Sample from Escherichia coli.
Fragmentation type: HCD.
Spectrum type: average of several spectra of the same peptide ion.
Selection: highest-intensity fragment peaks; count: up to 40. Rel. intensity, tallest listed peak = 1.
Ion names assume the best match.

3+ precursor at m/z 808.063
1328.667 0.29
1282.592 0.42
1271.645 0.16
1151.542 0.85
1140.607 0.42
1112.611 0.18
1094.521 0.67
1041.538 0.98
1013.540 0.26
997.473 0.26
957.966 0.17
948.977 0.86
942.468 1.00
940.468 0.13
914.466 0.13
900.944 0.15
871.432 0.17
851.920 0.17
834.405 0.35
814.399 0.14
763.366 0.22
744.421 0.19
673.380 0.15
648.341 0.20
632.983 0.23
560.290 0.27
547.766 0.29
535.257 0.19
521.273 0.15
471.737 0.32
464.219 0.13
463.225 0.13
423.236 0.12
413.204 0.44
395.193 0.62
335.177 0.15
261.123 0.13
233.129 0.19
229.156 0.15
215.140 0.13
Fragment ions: {"335.177": "y3", "464.219": "y4", "535.257": "y5", "648.341": "y6", "763.366": "y7", "834.405": "y8", "997.473": "y9", "1094.521": "y10", "547.766": "y10 2+", "1151.542": "y11", "1282.592": "y12", "871.432": "b8", "942.468": "b9", "471.737": "b9 2+", "1041.538": "b10", "521.273": "b10 2+", "1140.607": "b11", "1271.645": "b12", "1328.667": "b13", "463.225": "b9-NH3 2+", "914.466": "a9", "1013.540": "a10", "1112.611": "a11", "233.129": "int(PY-CO)", "261.123": "int(PY)"}
Putative IDs:
* NLERDSVGAVVMGPYADLAEGMK [0.99]
Matched intensity: 68% | Bond coverage: 13 of 22 | Species: Escherichia coli | Residues the ladder does not order: N1-G8, G21-K23